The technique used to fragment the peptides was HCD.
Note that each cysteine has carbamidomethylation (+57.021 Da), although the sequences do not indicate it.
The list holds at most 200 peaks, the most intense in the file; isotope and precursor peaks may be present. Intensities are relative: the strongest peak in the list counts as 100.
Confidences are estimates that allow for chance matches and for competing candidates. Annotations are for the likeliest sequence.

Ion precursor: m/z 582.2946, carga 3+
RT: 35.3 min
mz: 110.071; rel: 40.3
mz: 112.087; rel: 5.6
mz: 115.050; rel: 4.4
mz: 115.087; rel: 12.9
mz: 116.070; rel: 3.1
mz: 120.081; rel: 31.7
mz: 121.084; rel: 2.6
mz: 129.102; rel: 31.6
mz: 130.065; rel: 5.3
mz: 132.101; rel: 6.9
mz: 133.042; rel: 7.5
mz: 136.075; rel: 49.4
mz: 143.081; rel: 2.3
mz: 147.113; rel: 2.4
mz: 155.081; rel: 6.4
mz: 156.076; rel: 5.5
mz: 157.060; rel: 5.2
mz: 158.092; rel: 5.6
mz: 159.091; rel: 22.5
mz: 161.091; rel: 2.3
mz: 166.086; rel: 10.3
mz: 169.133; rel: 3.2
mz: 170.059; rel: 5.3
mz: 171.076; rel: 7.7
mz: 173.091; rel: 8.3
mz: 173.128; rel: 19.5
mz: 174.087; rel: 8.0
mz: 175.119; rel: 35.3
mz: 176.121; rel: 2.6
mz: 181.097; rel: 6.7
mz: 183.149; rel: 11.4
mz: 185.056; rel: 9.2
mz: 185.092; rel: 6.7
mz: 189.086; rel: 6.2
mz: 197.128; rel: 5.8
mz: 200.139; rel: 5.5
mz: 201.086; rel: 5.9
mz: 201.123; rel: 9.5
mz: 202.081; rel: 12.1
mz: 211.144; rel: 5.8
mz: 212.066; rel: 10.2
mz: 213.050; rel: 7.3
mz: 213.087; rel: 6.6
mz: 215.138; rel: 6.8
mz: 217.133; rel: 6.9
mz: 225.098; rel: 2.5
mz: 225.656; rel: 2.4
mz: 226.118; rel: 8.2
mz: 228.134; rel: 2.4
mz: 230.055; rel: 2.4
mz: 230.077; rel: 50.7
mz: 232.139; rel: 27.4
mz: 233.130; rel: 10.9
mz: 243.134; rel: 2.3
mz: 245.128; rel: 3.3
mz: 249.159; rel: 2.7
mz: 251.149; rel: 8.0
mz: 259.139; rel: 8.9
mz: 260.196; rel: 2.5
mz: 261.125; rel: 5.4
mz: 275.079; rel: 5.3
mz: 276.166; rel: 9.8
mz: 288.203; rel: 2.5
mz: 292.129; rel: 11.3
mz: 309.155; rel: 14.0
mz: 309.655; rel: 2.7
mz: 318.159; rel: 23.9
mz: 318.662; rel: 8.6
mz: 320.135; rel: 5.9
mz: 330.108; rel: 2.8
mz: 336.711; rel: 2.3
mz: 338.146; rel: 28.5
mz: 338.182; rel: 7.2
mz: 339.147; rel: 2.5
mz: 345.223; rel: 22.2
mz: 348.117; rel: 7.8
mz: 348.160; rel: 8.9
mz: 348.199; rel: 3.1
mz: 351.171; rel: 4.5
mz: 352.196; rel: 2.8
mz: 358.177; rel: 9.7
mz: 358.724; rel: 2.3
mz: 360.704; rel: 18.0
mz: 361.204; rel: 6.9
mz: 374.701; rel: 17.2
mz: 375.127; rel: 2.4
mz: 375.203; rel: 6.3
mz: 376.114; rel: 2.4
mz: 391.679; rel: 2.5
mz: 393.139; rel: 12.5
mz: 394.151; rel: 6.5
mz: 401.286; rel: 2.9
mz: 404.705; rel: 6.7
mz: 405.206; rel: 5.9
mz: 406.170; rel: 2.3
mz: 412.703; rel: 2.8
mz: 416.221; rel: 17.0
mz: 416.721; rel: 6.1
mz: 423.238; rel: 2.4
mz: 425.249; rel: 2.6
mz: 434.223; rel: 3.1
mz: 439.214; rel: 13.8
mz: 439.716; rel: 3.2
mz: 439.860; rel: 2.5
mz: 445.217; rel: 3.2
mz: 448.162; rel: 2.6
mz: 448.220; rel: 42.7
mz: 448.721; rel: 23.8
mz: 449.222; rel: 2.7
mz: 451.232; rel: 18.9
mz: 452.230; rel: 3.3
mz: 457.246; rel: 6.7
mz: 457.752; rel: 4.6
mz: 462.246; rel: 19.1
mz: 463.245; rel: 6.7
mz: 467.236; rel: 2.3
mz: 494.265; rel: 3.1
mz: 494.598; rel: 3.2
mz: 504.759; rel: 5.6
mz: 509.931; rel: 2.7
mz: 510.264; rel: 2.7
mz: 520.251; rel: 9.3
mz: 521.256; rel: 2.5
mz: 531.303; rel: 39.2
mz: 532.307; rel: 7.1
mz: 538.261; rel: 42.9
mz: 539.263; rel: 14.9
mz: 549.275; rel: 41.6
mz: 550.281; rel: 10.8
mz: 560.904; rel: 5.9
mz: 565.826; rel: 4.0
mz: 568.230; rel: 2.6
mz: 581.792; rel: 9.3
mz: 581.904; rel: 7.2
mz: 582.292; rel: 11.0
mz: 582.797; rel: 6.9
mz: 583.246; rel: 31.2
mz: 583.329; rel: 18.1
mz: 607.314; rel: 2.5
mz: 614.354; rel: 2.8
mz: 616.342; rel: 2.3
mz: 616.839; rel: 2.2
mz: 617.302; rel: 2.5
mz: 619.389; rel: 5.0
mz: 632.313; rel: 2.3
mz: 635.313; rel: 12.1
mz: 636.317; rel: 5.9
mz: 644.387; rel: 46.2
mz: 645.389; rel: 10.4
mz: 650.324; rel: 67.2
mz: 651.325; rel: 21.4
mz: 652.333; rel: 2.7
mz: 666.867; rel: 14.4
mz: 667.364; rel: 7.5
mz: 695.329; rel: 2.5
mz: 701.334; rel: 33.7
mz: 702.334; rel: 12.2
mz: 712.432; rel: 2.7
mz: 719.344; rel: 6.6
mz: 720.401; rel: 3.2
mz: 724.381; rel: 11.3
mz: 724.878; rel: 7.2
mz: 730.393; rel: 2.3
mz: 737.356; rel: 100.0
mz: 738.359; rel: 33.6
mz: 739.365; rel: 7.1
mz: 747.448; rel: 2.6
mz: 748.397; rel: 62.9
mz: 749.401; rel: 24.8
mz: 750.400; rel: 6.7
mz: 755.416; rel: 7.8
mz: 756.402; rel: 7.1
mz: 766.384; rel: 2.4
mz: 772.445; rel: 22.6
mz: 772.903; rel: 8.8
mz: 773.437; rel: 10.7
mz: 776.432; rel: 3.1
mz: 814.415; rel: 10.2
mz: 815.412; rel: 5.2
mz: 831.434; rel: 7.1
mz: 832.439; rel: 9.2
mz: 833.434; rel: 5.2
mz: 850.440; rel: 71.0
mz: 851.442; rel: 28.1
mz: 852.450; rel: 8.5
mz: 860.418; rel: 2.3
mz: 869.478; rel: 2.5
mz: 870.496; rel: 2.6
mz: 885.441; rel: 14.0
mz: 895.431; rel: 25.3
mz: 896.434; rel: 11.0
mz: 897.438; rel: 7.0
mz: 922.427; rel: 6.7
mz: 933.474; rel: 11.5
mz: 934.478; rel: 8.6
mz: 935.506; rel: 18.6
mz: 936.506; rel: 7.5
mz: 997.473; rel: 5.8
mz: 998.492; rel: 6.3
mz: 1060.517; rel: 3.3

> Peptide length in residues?
Number of residues: 15.

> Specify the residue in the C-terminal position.
It is arginine (R).

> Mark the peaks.
  175.12 y1
  276.17 y2
  462.25 y3
  549.28 y4
  650.32 y5
  737.36 y6
  850.44 y7
  997.47 y8
  772.90 y13 2+
  201.09 b2
  338.15 b3
  451.23 b4
  226.12 b4 2+
  538.26 b5
  635.31 b6
  318.16 b6 2+
  748.40 b7
  374.70 b7 2+
  895.43 b8
  448.22 b8 2+
  504.76 b9 2+
  158.09 y1-NH3
  259.14 y2-NH3
  445.22 y3-NH3
  632.31 y5-H2O
  719.34 y6-H2O
  933.47 y8-CH4SO
  320.14 b3-H2O
  520.25 b5-H2O
  617.30 b6-H2O
  309.16 b6-H2O 2+
  730.39 b7-H2O
  831.43 b8-CH4SO
  439.21 b8-H2O 2+
  173.09 a2
  510.26 a5
  607.31 a6
  720.40 a7
  582.29 p 3+
  161.09 int. ST-CO
  171.08 int. ST-H2O
  173.13 int. LS-CO
  183.15 int. PL-CO
  185.09 int. SP
  189.09 int. ST
  201.12 int. LS
  211.14 int. PL
  233.13 int. LM[Oxidation]-CO
  251.15 int. HL
  261.13 int. LM[Oxidation]
  338.18 int. HLS
  348.16 int. M[Oxidation]LS
  358.18 int. PLM[Oxidation]
  110.07 immonium H
  112.09 immonium R-NH3
  159.09 immonium W
  176.12 y1 isotope
  309.66 b6-H2O 2+ isotope
  318.66 b6 2+ isotope
  339.15 b3 isotope
  375.20 b7 2+ isotope
  439.72 b8-H2O 2+ isotope
  448.72 b8 2+ isotope
  449.22 b8 2+ 2nd isotope
  463.25 y3 isotope
  521.26 b5-H2O isotope
  539.26 b5 isotope
  550.28 y4 isotope
  636.32 b6 isotope
  651.33 y5 isotope
  652.33 y5 2nd isotope
  738.36 y6 isotope
  739.37 y6 2nd isotope
  749.40 b7 isotope
  750.40 b7 2nd isotope
  851.44 y7 isotope
  852.45 y7 2nd isotope
  896.43 b8 isotope
  897.44 b8 2nd isotope
  934.48 y8-CH4SO isotope

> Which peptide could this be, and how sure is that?
AEHLSPLM[Oxidation]LSTSWTR
Confidence: firm, 99%

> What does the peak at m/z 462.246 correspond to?
The ion observed at m/z 462.246 is y3. It represents the last 3 residues (WTR), charge 1+.